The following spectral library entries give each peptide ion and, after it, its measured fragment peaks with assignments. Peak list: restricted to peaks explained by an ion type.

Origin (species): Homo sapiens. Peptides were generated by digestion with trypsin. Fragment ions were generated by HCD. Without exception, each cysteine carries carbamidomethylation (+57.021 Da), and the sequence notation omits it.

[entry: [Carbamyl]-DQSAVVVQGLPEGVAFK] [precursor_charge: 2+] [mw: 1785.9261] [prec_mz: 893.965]
# Peak m/z  RA  label
427.1550  100  b4-18
747.3990  79  y7
544.2332  63  b5
445.1654  62  b4
356.1181  45  b3-18
917.5014  38  y9
1144.6301  29  y11
1243.7010  25  y12
643.3005  22  b6
365.2166  18  y3
1028.5343  18  y10-17
1045.5604  16  y10
287.0977  16  b2
521.3071  16  y5
120.0804  14  imm F
374.1292  13  b3
147.1121  11  y1
219.1116  10  int(AF)
191.1169  10  int(AF-28)
927.4534  9  b9
860.4794  9  y8
383.1893  8  int(PEGV)
284.1219  8  int(PEG)
1342.7561  8  y13
454.2287  8  int(PEGVA)
129.1018  8  y1-18
294.1816  7  y2
270.1797  6  int(AVV)
601.2906  5  int(PEGVAF)
159.0394  5  b1
130.0859  5  y1-17
742.3695  4  b7
227.1022  4  int(PE)
526.2206  4  b5-18
258.1434  4  int(SAV)
228.1335  3  int(VQ)
729.3840  2  y7-18
157.0966  2  int(GV)
464.2856  2  y4
625.2894  2  b6-18
1413.8018  2  y14
299.1714  2  int(QGL)
397.2055  2  int(GLPE)
199.1425  2  int(VV)
285.1545  2  int(VQG)
398.2389  2  int(VQGL)
Assignment confidence: 99%